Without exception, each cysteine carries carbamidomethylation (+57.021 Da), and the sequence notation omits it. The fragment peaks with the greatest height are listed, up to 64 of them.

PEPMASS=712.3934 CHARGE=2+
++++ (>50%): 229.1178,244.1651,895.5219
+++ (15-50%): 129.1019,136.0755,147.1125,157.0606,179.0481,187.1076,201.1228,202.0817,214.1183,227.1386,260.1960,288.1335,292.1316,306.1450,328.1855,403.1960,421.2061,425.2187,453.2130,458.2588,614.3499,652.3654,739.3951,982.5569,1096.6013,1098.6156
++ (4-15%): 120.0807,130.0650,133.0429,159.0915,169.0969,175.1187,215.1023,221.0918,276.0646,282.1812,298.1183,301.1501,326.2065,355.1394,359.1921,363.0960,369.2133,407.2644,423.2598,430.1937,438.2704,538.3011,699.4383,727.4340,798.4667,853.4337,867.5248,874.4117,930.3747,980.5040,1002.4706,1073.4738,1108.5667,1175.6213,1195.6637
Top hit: IDVNSPAIGVVDPK
Est. probability: 0.99
Modifications: none
Theoretical neutral mass: 1422.7718 Da
Mass error: +0.3 ppm
Explained intensity: 44%
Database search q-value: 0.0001
Interpreted peaks:
* 147.1125 = y1+
* 244.1651 = y2+
* 359.1921 = y3+
* 458.2588 = y4+
* 614.3499 = y6+
* 727.4340 = y7+
* 798.4667 = y8+
* 895.5219 = y9+
* 982.5569 = y10+
* 1096.6013 = y11+
* 1195.6637 = y12+
* 229.1178 = b2+
* 328.1855 = b3+
* 129.1019 = y1-H2O+
* 227.1386 = y2-NH3+
* 201.1228 = a2+
* 282.1812 = int PAI
* 301.1501 = int VNS
* 369.2133 = int SPAI
* 438.2704 = int PAIGV

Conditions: The origin of the sample is Actinia fragacea. Proteins were subjected to digestion with trypsin. For these measurements the instrument was Q Exactive HF.